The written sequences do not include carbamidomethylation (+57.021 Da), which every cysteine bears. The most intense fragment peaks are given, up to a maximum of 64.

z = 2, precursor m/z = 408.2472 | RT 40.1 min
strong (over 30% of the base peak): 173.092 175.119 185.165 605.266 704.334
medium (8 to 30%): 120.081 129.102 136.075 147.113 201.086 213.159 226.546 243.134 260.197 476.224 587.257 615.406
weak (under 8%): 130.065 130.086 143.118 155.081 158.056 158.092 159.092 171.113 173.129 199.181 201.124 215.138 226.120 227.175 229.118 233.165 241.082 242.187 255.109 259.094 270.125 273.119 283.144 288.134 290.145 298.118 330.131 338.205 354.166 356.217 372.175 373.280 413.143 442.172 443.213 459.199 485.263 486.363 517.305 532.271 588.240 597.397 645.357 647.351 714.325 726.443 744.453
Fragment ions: {"129.102": "y1-H2O", "130.086": "y1-NH3", "147.113": "y1", "173.092": "a2", "201.086": "b2", "242.187": "y2-H2O", "260.197": "y2", "330.131": "b3", "338.205": "int EIL-H2O", "354.166": "int EEI-H2O", "356.217": "int EIL", "372.175": "int EEI", "373.280": "y3", "443.213": "b4", "485.263": "int EEIL", "486.363": "y4", "597.397": "y5-H2O", "615.406": "y5", "726.443": "y6-H2O", "744.453": "y6"}
Sequence: AEEILIK (confidence 0.99)
Elemental formula: C37H66N8O12
Calculated mass: 814.4800 Da
Precursor mass error: -0.2 ppm
Explained intensity: 27%
Bonds covered: 6 of 6
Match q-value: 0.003
Protein match: Glutamate dehydrogenase (CBS1_04315, A0ABX5QRC7)
Species: Fervidobacterium changbaicum
Neutral mass: 814.480 Da
Residues the ladder does not order: none

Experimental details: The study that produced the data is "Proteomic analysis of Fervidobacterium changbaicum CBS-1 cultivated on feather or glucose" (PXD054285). Source species: Fervidobacterium changbaicum. Enzyme: trypsin. Source instrument: Orbitrap Exploris 480.